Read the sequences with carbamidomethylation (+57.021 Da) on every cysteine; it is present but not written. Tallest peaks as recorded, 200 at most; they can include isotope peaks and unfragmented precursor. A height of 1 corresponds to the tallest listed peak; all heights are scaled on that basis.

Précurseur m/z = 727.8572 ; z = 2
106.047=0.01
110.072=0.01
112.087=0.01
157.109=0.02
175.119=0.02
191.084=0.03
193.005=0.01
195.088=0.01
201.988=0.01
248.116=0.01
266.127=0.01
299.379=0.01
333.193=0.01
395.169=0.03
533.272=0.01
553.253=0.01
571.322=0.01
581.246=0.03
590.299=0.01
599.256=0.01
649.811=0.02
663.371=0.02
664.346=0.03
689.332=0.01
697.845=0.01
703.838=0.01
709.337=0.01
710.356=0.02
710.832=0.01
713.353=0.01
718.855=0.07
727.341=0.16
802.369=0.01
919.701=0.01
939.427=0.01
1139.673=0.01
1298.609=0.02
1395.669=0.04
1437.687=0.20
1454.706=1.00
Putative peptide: RPYVHSVGHCSR
Conf.: weak, 60%
Ion assignments: 175.12 y1, 802.37 y7, 939.43 y8, 1298.61 y11, 649.81 y11++, 157.11 y1-H2O, 718.86 precursor-H2O++, 1454.71 precursor, 110.07 H immonium, 112.09 R-NH3 immonium

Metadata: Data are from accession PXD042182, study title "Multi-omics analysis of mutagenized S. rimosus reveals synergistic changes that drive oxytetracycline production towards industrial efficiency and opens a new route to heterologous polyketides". The origin of the sample is Streptomyces rimosus subsp. rimosus. Recorded for this sample: material: cells. Cleaved with trypsin. For these measurements the instrument was Q Exactive HF. Fragment m/z values are singly charged equivalents where a charge could be assigned, and as recorded otherwise.